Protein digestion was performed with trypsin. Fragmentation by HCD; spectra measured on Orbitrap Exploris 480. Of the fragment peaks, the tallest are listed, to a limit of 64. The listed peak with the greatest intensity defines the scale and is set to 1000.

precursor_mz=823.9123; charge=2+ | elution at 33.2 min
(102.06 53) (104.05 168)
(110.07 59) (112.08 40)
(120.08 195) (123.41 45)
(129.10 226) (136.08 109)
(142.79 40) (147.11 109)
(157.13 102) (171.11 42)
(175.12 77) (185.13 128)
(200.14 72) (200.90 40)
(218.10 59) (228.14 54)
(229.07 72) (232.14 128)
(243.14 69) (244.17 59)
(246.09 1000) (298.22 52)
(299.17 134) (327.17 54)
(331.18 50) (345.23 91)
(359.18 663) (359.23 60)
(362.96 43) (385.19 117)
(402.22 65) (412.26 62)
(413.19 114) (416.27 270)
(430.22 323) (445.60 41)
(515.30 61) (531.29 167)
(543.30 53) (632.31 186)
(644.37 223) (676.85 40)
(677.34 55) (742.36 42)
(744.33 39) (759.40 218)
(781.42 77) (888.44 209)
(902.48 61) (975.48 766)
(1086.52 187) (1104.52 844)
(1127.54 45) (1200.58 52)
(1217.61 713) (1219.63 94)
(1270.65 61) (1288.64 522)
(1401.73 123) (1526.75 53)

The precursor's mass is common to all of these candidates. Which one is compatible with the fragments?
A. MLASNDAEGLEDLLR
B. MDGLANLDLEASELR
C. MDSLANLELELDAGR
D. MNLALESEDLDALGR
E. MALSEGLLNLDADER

Option D. Counting the matched b and y ions gives 1 for A, 1 for B, 3 for C, 17 for D and 1 for E.

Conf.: 0.99
Peak annotations: 175.12: y1 | 232.14: y2 | 345.23: y3 | 416.27: y4 | 531.29: y5 | 644.37: y6 | 759.40: y7 | 888.44: y8 | 975.48: y9 | 1104.52: y10 | 1217.61: y11 | 1288.64: y12 | 1401.73: y13 | 246.09: b2 | 359.18: b3 | 430.22: b4 | 543.30: b5 | 1086.52: y10-H2O | 1200.58: y11-NH3 | 1270.65: y12-H2O | 229.07: b2-NH3 | 413.19: b4-NH3 | 742.36: b7-NH3 | 218.10: a2 | 331.18: a3 | 402.22: a4 | 515.30: a5 | 157.13: internal LA-CO | 171.11: internal LG | 185.13: internal LA | 200.14: internal NL-CO | 228.14: internal NL | 243.14: internal LE | 298.22: internal LAL | 299.17: internal NLA | 412.26: internal NLAL | 102.06: Imm-E | 104.05: Imm-M